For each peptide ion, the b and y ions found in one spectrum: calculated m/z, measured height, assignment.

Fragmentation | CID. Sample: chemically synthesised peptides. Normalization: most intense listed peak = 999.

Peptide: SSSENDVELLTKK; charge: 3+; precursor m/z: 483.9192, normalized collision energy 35
{638.343, 999} = y11^2
{681.859, 90} = y12^2
{175.071, 50} = b2
{594.827, 40} = y10^2
{415.771, 30} = y7^2
{530.306, 30} = y9^2
{147.113, 20} = y1
{602.424, 10} = y5

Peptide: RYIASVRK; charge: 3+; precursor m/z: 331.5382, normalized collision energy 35
{433.256, 999} = b3
{489.314, 656} = y4
{252.650, 390} = b4^2
{245.161, 328} = y4^2
{423.751, 328} = b7^2
{320.172, 250} = b2
{504.293, 234} = b4
{560.352, 203} = y5
{280.679, 187} = y5^2
{402.282, 187} = y3
{303.214, 109} = y2
{147.113, 62} = y1
{296.166, 47} = b5^2
{337.221, 47} = y6^2
{591.325, 47} = b5
{201.645, 31} = y3^2

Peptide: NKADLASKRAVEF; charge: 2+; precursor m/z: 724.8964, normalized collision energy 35
{642.357, 999} = b12^2
{907.500, 818} = y8
{1020.584, 763} = y9
{836.462, 545} = y7
{1206.648, 490} = y11
{577.836, 472} = b11^2
{1135.611, 436} = y10
{613.330, 418} = b6
{429.209, 400} = b4
{542.293, 381} = b5
{603.828, 381} = y11^2
{667.875, 309} = y12^2
{621.336, 182} = y5
{984.559, 182} = b9
{314.182, 145} = b3
{749.430, 145} = y6
{700.362, 127} = b7
{243.145, 91} = b2
{510.795, 91} = y9^2
{828.457, 91} = b8
{414.732, 54} = b8^2
{568.309, 54} = y10^2
{350.685, 36} = b7^2
{394.197, 36} = y3
{1154.664, 36} = b11
{418.735, 18} = y7^2

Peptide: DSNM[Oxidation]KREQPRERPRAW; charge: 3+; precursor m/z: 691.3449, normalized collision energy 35
{598.326, 999} = y9^2
{629.802, 600} = b10^2
{877.383, 400} = b7
{662.847, 200} = y10^2
{685.389, 200} = y5

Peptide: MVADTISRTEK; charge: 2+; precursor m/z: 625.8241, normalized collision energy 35
{510.770, 999} = y9^2
{1020.532, 781} = y9
{834.468, 679} = y7
{1104.535, 448} = b10
{560.304, 371} = y10^2
{949.495, 320} = y8
{417.180, 307} = b4
{620.336, 307} = y5
{733.420, 282} = y6
{874.445, 269} = b8
{231.116, 218} = b2
{975.493, 141} = b9
{533.304, 128} = y4
{475.251, 102} = y8^2
{518.228, 90} = b5
{302.153, 77} = b3
{377.203, 77} = y3
{1119.600, 38} = y10
{276.155, 26} = y2
{488.250, 26} = b9^2
{552.771, 26} = b10^2
{437.726, 13} = b8^2
{718.344, 13} = b7